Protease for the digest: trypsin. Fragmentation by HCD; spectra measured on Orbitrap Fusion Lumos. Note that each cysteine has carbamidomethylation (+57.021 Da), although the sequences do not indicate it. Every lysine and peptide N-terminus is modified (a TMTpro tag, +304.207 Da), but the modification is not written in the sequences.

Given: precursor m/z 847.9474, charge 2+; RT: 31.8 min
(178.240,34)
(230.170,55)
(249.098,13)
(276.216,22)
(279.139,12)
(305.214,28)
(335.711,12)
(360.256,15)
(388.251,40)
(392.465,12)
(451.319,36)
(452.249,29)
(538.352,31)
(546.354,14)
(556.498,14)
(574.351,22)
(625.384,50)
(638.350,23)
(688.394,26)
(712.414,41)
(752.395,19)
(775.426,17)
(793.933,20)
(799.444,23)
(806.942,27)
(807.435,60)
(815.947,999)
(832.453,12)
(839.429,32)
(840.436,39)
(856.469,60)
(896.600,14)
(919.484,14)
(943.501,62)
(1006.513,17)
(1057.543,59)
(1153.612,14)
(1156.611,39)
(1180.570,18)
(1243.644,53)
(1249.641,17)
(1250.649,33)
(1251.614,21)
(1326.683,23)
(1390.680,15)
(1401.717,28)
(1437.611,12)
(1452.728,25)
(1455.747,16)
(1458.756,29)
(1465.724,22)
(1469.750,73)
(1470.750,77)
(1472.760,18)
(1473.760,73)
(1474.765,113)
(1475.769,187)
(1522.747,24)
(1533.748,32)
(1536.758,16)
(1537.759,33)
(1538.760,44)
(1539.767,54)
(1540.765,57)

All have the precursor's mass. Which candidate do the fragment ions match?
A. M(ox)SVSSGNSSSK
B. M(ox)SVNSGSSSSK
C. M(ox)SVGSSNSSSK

B.

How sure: almost certain, 99%
Matched peaks:
- 815.95: prec-CH4SO^2
- 943.50: y7
- 856.47: y6
- 1057.54: y8
- 1243.64: y10
- 625.38: y3
- 712.41: y4
- 1156.61: y9
- 451.32: y1
- 839.43: b5
- 538.35: y2
- 452.25: b1
- 305.21: whole tag
- 688.39: b4-CH4SO
- 638.35: b3
- 799.44: y5
- 574.35: b3-CH4SO
- 752.40: b4
- 1180.57: b10-CH4SO
- 1006.51: b8-CH4SO
- 775.43: b5-CH4SO
- 919.48: b7-CH4SO
- 832.45: b6-CH4SO